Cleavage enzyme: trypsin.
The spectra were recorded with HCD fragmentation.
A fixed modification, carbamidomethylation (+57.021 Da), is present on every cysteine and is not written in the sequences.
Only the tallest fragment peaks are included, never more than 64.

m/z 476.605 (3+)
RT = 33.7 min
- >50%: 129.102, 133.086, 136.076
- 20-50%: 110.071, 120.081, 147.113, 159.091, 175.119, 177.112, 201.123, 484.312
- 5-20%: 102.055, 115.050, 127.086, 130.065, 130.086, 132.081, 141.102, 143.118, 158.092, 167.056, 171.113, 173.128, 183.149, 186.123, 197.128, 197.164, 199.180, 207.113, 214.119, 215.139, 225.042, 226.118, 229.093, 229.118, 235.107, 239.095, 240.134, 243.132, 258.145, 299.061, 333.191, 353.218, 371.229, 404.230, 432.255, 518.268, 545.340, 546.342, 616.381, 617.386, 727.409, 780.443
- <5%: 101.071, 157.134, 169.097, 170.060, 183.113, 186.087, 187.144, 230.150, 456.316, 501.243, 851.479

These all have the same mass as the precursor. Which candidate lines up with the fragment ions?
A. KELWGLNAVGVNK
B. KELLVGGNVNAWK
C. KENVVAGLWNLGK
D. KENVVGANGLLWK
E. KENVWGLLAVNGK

B fits best.

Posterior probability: 0.99
Peaks accounted for:
| m/z | ion |
|---|---|
| 129.10 | y1-H2O |
| 159.09 | imm W |
| 147.11 | y1 |
| 177.11 | b3-H2O 2+ |
| 484.31 | b4 |
| 130.09 | y1-NH3 |
| 333.19 | y2 |
| 258.15 | b2 |
| 371.23 | b3 |
| 102.06 | imm E |
| 518.27 | y4 |
| 240.13 | b2-H2O |
| 404.23 | y3 |
| 229.09 | GGN internal |
| 353.22 | b3-H2O |
| 214.12 | VGG internal |
| 230.15 | a2 |
| 456.32 | a4 |
| 501.24 | y4-NH3 |